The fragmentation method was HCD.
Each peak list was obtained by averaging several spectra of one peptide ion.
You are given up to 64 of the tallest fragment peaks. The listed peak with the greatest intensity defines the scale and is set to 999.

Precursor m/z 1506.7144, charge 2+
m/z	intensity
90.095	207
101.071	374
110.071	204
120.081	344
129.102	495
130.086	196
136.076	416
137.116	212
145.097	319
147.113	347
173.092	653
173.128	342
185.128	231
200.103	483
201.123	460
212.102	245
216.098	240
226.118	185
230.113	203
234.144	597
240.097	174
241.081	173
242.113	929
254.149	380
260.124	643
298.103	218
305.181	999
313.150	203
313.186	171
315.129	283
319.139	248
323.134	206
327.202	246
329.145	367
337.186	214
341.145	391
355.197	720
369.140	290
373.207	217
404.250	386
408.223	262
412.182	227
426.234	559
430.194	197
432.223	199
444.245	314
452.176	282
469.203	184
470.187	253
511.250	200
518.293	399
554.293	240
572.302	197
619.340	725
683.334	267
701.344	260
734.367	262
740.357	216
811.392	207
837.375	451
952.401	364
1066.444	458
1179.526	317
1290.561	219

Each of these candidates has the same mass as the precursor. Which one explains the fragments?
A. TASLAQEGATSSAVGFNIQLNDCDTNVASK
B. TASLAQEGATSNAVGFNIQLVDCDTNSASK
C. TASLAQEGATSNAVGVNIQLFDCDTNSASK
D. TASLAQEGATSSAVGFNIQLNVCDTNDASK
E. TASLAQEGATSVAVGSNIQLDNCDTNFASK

TASLAQEGATSSAVGFNIQLNDCDTNVASK, labeled A. Count the b and y ions that match: 17 for A, 9 for B, 9 for C, 12 for D and 9 for E.

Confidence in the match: secure, 99%
Assignments: {"101.071": "imm Q", "120.081": "imm F", "129.102": "y1-H2O", "130.086": "y1-NH3", "145.097": "a2", "147.113": "y1", "173.092": "b2", "173.128": "internal SL-CO", "185.128": "internal LA", "200.103": "internal AQ", "201.123": "internal SL", "212.102": "internal GAT-H2O", "216.098": "internal TN", "230.113": "internal GAT", "234.144": "y2", "242.113": "b3-H2O", "260.124": "b3", "305.181": "y3", "313.186": "internal LAQ", "315.129": "internal QEG", "319.139": "internal GFN", "329.145": "internal AQE", "355.197": "b4-H2O", "373.207": "b4", "404.250": "y4", "426.234": "b5-H2O", "430.194": "internal DTNV", "432.223": "internal GFNI", "444.245": "b5", "518.293": "y5", "554.293": "b6-H2O", "572.302": "b6", "619.340": "y6", "683.334": "b7-H2O", "701.344": "b7", "734.367": "y7", "740.357": "b8-H2O", "811.392": "b9-H2O", "837.375": "y8", "952.401": "y9", "1066.444": "y10", "1179.526": "y11", "1290.561": "y12-NH3"}